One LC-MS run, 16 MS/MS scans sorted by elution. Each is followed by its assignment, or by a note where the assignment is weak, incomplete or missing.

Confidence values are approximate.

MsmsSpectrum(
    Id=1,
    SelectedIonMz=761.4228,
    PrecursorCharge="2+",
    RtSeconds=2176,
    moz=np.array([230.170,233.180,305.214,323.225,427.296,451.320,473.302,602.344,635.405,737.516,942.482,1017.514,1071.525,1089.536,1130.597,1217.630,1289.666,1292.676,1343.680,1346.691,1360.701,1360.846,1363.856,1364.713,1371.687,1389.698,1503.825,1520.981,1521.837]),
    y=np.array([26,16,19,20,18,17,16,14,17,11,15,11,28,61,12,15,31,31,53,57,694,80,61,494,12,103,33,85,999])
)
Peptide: [TMTpro]-SLSAQEEK[TMTpro] with a sodium ion in place of a proton (+21.982 Da) (unlocalised)
Confidence: 0.40
Assignments: 305.214 intact tag; 451.320 y1; 602.344 y2; 1017.514 y6; 1071.525 b7; 1130.597 y7; 1521.837 p

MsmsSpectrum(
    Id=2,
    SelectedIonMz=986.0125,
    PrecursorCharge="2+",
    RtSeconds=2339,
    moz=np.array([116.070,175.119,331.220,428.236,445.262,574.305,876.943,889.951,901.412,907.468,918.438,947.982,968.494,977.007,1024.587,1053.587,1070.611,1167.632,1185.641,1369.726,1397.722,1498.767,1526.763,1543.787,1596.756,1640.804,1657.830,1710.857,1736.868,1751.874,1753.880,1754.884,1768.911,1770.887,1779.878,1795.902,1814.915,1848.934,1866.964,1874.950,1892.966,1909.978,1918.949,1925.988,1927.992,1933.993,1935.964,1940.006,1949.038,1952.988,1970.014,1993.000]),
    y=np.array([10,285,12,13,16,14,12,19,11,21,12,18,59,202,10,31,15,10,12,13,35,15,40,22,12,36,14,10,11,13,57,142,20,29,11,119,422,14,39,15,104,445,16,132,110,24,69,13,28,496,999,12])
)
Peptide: [TMTpro]-LSQIGVENTEENRR with a sodium ion in place of a proton (+21.982 Da); the site is not settled
Confidence: 0.40
Assignments: 175.119 y1; 331.220 y2; 428.236 y3-NH3; 445.262 y3; 574.305 y4; 889.951 b13-H2O^2; 901.412 y7-NH3; 918.438 y7; 977.007 p-H2O^2; 1053.587 b7; 1167.632 b8; 1369.726 a10; 1397.722 b10; 1498.767 a11; 1526.763 b11; 1640.804 b12; 1779.878 b13-NH3

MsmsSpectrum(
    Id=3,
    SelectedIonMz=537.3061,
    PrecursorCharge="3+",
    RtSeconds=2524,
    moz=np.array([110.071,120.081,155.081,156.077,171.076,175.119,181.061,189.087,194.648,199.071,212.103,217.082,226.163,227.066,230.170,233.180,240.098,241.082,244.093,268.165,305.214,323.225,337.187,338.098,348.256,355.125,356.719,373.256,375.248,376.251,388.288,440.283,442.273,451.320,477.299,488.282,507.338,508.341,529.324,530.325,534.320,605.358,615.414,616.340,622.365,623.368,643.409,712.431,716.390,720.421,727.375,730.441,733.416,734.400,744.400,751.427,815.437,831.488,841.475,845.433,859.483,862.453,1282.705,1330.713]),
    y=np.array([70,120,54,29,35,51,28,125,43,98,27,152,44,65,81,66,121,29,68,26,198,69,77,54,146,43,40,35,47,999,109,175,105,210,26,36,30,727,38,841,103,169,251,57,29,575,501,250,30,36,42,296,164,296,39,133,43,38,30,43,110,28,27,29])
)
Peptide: [TMTpro]-APGLSEQN[Deamidated]GK[TMTpro]
Confidence: 0.99
Modified residues: a TMTpro tag on the N-terminus, deamidation on N8 and a TMTpro tag on K10; Monoisotopic mass: 1608.8968 Da; Mass error: -0.2 ppm; Bonds covered: 8 of 9; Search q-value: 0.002; From protein: Regulating synaptic membrane exocytosis protein 1 (Rims1, Q9JIR4); Location: 296-305
Assignments: 155.081 int(PG); 189.087 int(SE-CO); 199.071 int(SE-H2O); 217.082 int(SE); 226.163 y1^2; 244.093 int(QN[Deamidated]); 268.165 int(PGL); 305.214 intact tag; 348.256 a1; 376.251 b1; 451.320 y1; 508.341 y2; 530.325 b3; 605.358 y3-H2O; 615.414 a4; 623.368 y3; 643.409 b4; 712.431 b5-H2O; 730.441 b5; 733.416 y4-H2O; 734.400 y4-NH3; 751.427 y4; 831.488 a6; 841.475 b6-H2O; 859.483 b6; 862.453 y5-H2O

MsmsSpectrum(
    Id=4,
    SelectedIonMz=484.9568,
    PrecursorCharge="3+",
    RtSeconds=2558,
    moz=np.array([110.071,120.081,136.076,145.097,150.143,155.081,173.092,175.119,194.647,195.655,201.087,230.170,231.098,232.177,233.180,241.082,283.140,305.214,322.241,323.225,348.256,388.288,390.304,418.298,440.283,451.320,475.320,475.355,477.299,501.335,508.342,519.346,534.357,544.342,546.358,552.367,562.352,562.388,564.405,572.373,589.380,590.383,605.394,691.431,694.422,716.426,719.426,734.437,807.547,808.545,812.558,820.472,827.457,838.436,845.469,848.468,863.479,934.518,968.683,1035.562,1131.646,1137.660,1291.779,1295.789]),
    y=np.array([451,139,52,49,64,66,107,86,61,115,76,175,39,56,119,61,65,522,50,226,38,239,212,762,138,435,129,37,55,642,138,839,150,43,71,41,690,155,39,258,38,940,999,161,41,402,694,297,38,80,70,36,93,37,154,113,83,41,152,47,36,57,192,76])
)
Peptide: [TMTpro]-ITAEEAT[Dehydrated]K[TMTpro]
Confidence: 0.85
Modified residues: a TMTpro tag on the N-terminus, dehydration on T7 and a TMTpro tag on K8; Monoisotopic mass: 1451.8481 Da; Mass error: +0.3 ppm; Bonds covered: 7 of 7; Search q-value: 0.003; From protein: ATP-dependent 6-phosphofructokinase (Pfkm, A0A0G2KBC7); Location: 216-223
Assignments: 145.097 int(TA-CO); 155.081 int(AT[Dehydrated]); 173.092 int(TA); 201.087 int(AE); 305.214 intact tag; 390.304 a1; 418.298 b1; 451.320 y1; 501.335 b2-H2O; 519.346 b2; 534.357 y2; 562.388 a3; 572.373 b3-H2O; 590.383 b3; 605.394 y3; 691.431 a4; 716.426 y4-H2O; 719.426 b4; 734.437 y4; 820.472 a5; 845.469 y5-H2O; 848.468 b5; 863.479 y5; 934.518 y6; 1035.562 y7

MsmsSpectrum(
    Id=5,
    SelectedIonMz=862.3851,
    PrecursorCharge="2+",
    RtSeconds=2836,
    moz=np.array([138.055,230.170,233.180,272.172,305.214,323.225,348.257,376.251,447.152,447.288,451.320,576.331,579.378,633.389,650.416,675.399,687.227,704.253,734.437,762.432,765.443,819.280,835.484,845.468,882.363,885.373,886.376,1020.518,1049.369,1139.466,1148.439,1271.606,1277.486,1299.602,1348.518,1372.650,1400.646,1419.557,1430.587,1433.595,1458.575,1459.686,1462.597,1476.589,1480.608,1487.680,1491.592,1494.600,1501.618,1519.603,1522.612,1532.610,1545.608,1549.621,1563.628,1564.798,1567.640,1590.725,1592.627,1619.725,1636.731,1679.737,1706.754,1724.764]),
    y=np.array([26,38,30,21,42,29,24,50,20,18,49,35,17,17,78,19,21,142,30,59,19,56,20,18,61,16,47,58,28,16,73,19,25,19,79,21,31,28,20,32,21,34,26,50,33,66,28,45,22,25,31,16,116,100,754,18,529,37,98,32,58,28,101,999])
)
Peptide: [TMTpro]-AAEVTEDQETSMS with a sodium ion in place of a proton (+21.982 Da); the site is not settled
Confidence: 0.90
From protein: Caytaxin (Atcay, Q1M168); Location: 360-372
Assignments: 305.214 intact tag; 348.257 a1; 376.251 b1; 447.288 b2; 576.331 b3; 675.399 b4; 687.227 y6-NH3; 704.253 y6; 819.280 y7; 1020.518 b7; 1049.369 y9; 1148.439 y10; 1271.606 a9; 1277.486 y11; 1299.602 b9; 1348.518 y12; 1372.650 a10; 1400.646 b10; 1459.686 a11; 1487.680 b11

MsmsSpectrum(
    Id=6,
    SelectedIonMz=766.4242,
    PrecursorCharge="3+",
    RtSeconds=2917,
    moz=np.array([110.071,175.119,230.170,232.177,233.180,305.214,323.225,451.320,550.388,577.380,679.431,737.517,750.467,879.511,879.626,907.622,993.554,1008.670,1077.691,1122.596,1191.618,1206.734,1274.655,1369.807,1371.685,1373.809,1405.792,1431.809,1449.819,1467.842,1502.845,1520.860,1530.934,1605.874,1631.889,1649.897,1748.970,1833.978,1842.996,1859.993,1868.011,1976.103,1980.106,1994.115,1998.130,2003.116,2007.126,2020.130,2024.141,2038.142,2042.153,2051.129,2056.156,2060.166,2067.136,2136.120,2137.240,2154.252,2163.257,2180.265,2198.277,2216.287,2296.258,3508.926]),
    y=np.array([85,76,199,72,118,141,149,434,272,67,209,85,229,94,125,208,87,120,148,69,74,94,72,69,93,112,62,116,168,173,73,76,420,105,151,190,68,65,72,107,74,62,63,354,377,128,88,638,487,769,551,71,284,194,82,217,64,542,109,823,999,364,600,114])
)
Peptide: [TMTpro]-K[TMTpro]GITS[Phospho]ENEAEVK[TMTpro]
Confidence: 0.98
Modified residues: a TMTpro tag on the N-terminus, a TMTpro tag on K1, phosphorylation on S5 and a TMTpro tag on K12; Monoisotopic mass: 2296.2497 Da; Mass error: +0.5 ppm; Bonds covered: 10 of 11; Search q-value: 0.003; From protein: Wolframin ER transmembrane glycoprotein (Wfs1, E9PT53); Location: 207-218
Assignments: 305.214 intact tag; 451.320 y1; 550.388 y2; 679.431 y3; 737.517 b1; 750.467 y4; 879.511 y5; 879.626 a3; 907.622 b3; 993.554 y6; 1008.670 b4; 1077.691 b5-H3PO4; 1122.596 y7; 1191.618 y8-H3PO4; 1206.734 b6-H3PO4; 1449.819 b8-H3PO4; 1520.860 b9-H3PO4; 1649.897 b10-H3PO4; 1748.970 b11-H3PO4

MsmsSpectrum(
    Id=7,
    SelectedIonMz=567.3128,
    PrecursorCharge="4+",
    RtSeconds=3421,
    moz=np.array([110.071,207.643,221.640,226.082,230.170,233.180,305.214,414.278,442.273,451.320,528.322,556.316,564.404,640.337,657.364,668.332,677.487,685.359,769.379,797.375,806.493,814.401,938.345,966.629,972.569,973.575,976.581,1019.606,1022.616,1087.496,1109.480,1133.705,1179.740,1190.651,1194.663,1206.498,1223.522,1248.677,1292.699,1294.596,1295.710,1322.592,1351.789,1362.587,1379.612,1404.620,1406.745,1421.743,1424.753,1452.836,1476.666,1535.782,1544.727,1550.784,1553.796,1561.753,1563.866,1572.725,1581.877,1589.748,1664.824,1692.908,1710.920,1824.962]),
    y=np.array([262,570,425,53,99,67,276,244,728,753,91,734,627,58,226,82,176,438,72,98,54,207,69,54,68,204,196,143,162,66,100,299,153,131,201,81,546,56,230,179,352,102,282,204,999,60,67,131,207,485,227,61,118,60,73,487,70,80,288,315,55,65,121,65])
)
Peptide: [TMTpro]-HNEETGDNVGPLIIK[TMTpro] + a sodium ion in place of a proton (+21.982 Da) (site open)
Confidence: 0.90
From protein: CDGSH iron-sulfur domain-containing protein 1 (Cisd1, B0K020); Location: 90-104
Assignments: 110.071 immonium H; 221.640 b1^2; 305.214 intact tag; 414.278 a1; 442.273 b1; 451.320 y1; 528.322 a2; 556.316 b2; 564.404 y2; 657.364 a3; 668.332 b3-NH3; 677.487 y3; 685.359 b3; 797.375 b4-NH3; 814.401 b4; 1109.480 b7; 1206.498 b8-NH3; 1223.522 b8; 1294.596 a9; 1322.592 b9; 1351.789 y10; 1362.587 b10-NH3; 1379.612 b10; 1452.836 y11; 1476.666 b11; 1561.753 a12; 1563.866 y12-H2O; 1572.725 b12-NH3; 1581.877 y12; 1589.748 b12; 1692.908 y13-H2O; 1710.920 y13; 1824.962 y14

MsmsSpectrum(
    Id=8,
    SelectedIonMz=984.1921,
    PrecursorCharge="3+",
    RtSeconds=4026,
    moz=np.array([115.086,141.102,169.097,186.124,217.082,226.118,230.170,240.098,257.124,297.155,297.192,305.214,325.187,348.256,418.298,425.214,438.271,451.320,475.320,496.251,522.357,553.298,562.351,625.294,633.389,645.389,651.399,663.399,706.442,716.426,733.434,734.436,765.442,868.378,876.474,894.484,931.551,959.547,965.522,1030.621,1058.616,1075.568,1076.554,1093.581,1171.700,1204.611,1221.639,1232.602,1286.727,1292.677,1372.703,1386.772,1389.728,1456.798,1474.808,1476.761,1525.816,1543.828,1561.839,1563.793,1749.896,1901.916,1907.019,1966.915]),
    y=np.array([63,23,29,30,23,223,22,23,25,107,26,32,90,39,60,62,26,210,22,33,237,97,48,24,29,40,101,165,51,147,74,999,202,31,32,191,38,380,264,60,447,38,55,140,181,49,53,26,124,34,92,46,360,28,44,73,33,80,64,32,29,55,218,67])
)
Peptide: [TMTpro]-LGSTAPQVLN[Deamidated]TSSPAQQAENEAK[TMTpro]
Confidence: 0.99
Modified residues: a TMTpro tag on the N-terminus, deamidation on N10 and a TMTpro tag on K23; Monoisotopic mass: 2949.5540 Da; Mass error: +0.1 ppm; Bonds covered: 21 of 22; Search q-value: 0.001; From protein: NSFL1 cofactor p47 (Nsfl1c, O35987); Location: 260-282
Assignments: 141.102 int(AP-CO); 169.097 int(AP); 217.082 int(N[Deamidated]T); 226.118 int(PQ); 257.124 int(QQ); 297.155 int(APQ); 305.214 intact tag; 325.187 int(PQV); 418.298 b1; 425.214 int(PAQQ); 438.271 int(PQVL); 451.320 y1; 475.320 b2; 496.251 int(PAQQA); 522.357 y2; 553.298 int(PQVLN[Deamidated]); 562.351 b3; 625.294 int(PAQQAE); 633.389 y3-H2O; 645.389 b4-H2O; 651.399 y3; 663.399 b4; 706.442 a5; 716.426 b5-H2O; 734.436 b5; 765.442 y4; 876.474 y5-H2O; 894.484 y5; 931.551 a7; 959.547 b7; 965.522 y6; 1030.621 a8; 1058.616 b8; 1075.568 y7-H2O; 1076.554 y7-NH3; 1093.581 y7; 1171.700 b9; 1204.611 y8-NH3; 1221.639 y8; 1286.727 b10; 1292.677 y9; 1372.703 y10-NH3; 1389.728 y10; 1456.798 b12-H2O; 1474.808 b12; 1476.761 y11; 1543.828 b13-H2O; 1561.839 b13; 1563.793 y12

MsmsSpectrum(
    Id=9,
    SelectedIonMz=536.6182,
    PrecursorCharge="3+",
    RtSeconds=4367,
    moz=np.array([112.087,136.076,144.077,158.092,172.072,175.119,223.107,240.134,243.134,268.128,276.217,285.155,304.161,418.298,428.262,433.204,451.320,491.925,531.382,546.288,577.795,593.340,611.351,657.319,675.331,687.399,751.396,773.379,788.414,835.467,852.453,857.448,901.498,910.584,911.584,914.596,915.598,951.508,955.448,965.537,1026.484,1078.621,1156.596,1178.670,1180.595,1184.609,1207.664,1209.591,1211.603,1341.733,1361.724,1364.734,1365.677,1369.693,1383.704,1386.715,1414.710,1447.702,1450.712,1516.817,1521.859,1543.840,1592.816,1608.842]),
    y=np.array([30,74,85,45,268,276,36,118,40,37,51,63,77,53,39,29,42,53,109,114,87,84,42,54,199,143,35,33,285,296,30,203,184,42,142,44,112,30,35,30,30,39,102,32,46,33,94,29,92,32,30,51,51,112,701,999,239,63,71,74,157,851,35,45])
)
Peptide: [TMTpro]-M[Oxidation]ALDIEIAAYR plus a sodium ion in place of a proton (+21.982 Da), site not determined
Confidence: 0.35
Assignments: 112.087 immonium R-NH3; 136.076 immonium Y; 158.092 y1-NH3; 175.119 y1; 593.340 y5; 773.379 b4; 835.467 y7; 951.508 b6-CH4SO; 955.448 y8-NH3; 1156.596 y10

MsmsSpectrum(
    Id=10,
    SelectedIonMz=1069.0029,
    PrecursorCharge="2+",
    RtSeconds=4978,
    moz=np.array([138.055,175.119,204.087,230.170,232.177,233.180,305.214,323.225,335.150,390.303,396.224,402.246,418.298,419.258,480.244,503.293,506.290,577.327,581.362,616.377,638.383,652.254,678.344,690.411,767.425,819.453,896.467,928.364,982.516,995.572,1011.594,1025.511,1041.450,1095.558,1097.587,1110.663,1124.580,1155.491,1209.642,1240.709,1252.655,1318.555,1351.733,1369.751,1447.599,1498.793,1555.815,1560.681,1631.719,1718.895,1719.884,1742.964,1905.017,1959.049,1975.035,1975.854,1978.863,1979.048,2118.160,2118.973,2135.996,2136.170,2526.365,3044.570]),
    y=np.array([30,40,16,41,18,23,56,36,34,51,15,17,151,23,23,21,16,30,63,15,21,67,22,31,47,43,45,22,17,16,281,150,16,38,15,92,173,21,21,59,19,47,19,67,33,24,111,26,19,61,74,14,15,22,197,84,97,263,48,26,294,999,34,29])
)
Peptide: [TMTpro]-NSALEYNIFEGMEC[Carbamidomethyl]R
Confidence: 0.90
Modified residues: a TMTpro tag on the N-terminus and carbamidomethylation on C14; Monoisotopic mass: 2135.9941 Da; Mass error: -1.3 ppm; Bonds covered: 11 of 14; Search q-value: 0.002; From protein: Dihydropyrimidinase-related protein 2 (Dpysl2, P47942); Location: 426-440
Assignments: 175.119 y1; 305.214 intact tag; 335.150 y2; 419.258 b1; 506.290 b2; 577.327 b3; 652.254 y5; 690.411 b4; 819.453 b5; 928.364 y7; 982.516 b6; 1041.450 y8; 1155.491 y9; 1209.642 b8; 1318.555 y10; 1447.599 y11; 1560.681 y12; 1631.719 y13

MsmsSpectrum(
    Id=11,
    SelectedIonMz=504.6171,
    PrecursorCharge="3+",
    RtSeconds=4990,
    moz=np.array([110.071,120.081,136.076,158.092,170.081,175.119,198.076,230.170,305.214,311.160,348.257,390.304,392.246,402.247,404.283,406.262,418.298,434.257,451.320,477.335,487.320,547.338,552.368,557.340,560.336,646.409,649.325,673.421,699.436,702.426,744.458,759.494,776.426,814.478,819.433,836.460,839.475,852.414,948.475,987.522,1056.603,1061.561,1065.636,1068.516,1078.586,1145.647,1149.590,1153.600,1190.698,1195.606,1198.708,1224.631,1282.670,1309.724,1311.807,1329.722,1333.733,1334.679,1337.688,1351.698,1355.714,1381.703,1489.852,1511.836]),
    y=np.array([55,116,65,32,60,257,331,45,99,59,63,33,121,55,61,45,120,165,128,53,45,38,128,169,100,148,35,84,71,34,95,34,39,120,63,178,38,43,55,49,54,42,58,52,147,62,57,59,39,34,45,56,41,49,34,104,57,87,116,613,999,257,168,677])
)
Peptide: [TMTpro]-EIEGLLENIR and a sodium ion in place of a proton (+21.982 Da), position not fixed by the fragments
Confidence: 0.90
Assignments: 158.092 y1-NH3; 175.119 y1; 305.214 intact tag; 402.247 y3; 406.262 a1; 434.257 b1; 547.338 b2; 649.325 y5-NH3; 819.433 y7-NH3; 836.460 y7; 948.475 y8-NH3; 1061.561 y9-NH3; 1078.586 y9; 1224.631 b8; 1511.836 p

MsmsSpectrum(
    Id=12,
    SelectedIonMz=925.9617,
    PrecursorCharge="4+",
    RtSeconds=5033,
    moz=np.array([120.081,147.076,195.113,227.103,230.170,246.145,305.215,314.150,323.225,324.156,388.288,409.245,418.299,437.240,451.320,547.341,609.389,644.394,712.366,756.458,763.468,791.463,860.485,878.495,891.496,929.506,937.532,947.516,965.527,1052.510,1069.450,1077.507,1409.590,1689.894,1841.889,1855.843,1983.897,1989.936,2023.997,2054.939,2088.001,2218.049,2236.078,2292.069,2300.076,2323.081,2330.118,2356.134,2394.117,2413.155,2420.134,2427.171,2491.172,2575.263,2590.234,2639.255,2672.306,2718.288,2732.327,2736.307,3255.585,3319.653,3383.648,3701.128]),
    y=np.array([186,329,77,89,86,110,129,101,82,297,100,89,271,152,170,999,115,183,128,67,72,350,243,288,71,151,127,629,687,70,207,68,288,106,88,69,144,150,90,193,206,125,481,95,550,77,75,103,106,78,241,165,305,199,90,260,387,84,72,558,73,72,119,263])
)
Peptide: [TMTpro]-IEPFSSPPELPDVM[Oxidation]K[TMTpro]PQDSGGSANEQAVQ and a sodium ion in place of a proton (+21.982 Da), position not fixed by the fragments
Confidence: 0.75
Also possible: [TMTpro]-IEPFSSPPELP[Oxidation]DVMK[TMTpro]PQDSGGSANEQAVQ with a sodium ion in place of a proton (+21.982 Da); the site is not settled, probability 0.10
Assignments, taking the likeliest candidate: 120.081 immonium F; 147.076 y1; 195.113 int(PP); 227.103 int(EP); 246.145 y2; 305.215 intact tag; 324.156 int(PPE); 418.299 b1; 437.240 int(PPEL); 547.341 b2; 644.394 b3; 763.468 a4; 791.463 b4; 860.485 b5-H2O; 878.495 b5; 891.496 int(PDVM[Oxidation]K[TMTpro]); 937.532 a6; 947.516 b6-H2O; 965.527 b6; 1069.450 y11; 1409.590 y14; 1841.889 y15; 2023.997 y17-CH4SO; 2088.001 y17; 2236.078 y19-CH4SO; 2300.076 y19; 2413.155 y20; 2575.263 y22-CH4SO; 2639.255 y22; 2672.306 y23-CH4SO; 2718.288 y23-H2O; 2736.307 y23

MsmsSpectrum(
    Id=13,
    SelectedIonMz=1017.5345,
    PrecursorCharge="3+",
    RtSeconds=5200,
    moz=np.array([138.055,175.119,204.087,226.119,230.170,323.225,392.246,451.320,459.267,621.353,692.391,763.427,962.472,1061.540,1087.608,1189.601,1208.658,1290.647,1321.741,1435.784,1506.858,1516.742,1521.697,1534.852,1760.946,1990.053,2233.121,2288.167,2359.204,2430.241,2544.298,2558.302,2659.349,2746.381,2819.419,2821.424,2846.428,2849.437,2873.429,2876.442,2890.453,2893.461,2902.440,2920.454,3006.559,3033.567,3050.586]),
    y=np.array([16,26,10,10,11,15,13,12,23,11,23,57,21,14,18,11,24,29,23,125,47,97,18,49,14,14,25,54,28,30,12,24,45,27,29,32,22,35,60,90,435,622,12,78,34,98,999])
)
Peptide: no peptide assigned

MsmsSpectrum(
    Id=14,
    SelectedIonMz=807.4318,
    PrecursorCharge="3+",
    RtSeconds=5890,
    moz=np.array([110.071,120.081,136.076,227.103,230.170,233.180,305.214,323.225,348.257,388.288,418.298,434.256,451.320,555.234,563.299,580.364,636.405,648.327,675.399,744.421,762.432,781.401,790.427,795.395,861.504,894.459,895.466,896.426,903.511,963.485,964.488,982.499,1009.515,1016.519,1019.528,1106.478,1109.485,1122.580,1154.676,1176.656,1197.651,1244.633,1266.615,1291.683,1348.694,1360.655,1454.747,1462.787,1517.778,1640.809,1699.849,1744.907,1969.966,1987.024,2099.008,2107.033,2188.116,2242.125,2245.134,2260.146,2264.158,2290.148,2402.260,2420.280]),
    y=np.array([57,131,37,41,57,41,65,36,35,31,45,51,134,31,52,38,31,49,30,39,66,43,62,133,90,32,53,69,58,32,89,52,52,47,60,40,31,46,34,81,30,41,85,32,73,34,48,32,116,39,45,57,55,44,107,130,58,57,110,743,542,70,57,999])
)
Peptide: [TMTpro]-EELGGLPEDFLNSLEK[TMTpro] with a sodium ion in place of a proton (+21.982 Da) (unlocalised)
Confidence: 0.90
From protein: Thimet oligopeptidase (Thop1, P24155); Location: 194-209
Assignments: 120.081 immonium F; 305.214 intact tag; 434.256 b1; 451.320 y1; 563.299 b2; 580.364 y2; 762.432 a5; 790.427 b5; 903.511 b6; 1154.676 y7; 1266.615 b9; 1291.683 y8; 1517.778 y10; 1640.809 b12; 1744.907 y13; 1969.966 b15; 1987.024 y15; 2420.280 p

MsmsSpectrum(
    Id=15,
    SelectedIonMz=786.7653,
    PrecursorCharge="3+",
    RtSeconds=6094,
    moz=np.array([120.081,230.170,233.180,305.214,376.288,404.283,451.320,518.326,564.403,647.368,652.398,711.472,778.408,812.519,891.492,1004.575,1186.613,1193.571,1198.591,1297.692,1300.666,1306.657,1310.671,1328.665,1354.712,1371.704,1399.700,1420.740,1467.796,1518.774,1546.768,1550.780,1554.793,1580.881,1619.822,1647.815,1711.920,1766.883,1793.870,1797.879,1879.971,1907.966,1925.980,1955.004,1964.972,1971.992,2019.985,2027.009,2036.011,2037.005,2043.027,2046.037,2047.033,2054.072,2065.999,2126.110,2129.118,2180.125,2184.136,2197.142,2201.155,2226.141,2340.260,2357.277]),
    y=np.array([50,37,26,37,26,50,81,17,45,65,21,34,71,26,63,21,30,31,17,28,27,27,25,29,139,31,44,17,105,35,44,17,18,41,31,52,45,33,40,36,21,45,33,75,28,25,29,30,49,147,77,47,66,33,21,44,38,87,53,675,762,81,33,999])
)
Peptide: unidentified

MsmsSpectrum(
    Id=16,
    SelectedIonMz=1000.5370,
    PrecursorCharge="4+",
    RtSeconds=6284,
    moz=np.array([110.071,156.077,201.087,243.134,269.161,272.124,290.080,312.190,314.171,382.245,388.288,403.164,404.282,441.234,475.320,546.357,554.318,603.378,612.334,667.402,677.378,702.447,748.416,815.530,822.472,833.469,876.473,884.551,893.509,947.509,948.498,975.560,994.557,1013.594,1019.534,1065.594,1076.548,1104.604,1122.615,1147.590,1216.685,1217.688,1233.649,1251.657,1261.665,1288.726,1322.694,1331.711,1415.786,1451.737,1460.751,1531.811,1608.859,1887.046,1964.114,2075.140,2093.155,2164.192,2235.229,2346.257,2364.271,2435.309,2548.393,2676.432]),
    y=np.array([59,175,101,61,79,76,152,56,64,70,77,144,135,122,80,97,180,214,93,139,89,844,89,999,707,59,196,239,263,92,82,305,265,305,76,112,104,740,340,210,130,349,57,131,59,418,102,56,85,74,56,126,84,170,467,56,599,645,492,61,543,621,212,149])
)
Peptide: [TMTpro]-VAAGVLC[Carbamidomethyl]ELAQDK[TMTpro]EAAEAIEAEGATAPLTELLH
Confidence: 0.99
Modified residues: a TMTpro tag on the N-terminus, carbamidomethylation on C7 and a TMTpro tag on K13; Monoisotopic mass: 3998.1167 Da; Mass error: +0.5 ppm; Bonds covered: 29 of 32; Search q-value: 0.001; From protein: Catenin beta-1 (Ctnnb1, Q9WU82); Location: 613-645
Assignments: 110.071 immonium H; 156.077 y1; 201.087 int(EA); 243.134 int(EL); 269.161 y2; 272.124 int(EAA); 290.080 int(C[Carbamidomethyl]E); 312.190 int(PLT); 314.171 int(ELA); 382.245 y3; 403.164 int(LC[Carbamidomethyl]E); 404.282 b1; 441.234 int(PLTE); 475.320 b2; 546.357 b3; 554.318 int(PLTEL); 603.378 b4; 612.334 y5; 667.402 int(PLTELL); 677.378 int(DK[TMTpro]E); 702.447 b5; 748.416 int(DK[TMTpro]EA); 815.530 b6; 822.472 y7; 893.509 y8; 975.560 b7; 994.557 y9; 1065.594 y10; 1104.604 b8; 1122.615 y11; 1217.688 b9; 1233.649 y12-H2O; 1251.657 y12; 1288.726 b10; 1322.694 y13; 1451.737 y14; 1531.811 b12; 1964.114 b13; 2075.140 b14-H2O; 2093.155 b14; 2164.192 b15; 2235.229 b16; 2346.257 b17-H2O; 2364.271 b17; 2435.309 b18; 2548.393 b19

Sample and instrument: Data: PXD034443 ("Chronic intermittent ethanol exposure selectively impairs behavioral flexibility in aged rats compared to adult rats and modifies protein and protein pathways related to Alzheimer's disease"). Species sampled: Rattus norvegicus. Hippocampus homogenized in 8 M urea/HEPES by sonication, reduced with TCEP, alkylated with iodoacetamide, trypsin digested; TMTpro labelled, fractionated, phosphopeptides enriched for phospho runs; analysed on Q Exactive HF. Recorded for this sample: material: hippocampus; time: aged (70 weeks old at start); tmt mix: ethanol gavage and water gavage rats; fraction: 22. Digestion of the proteins employed trypsin. Tandem mass spectra were obtained on Q Exactive HF.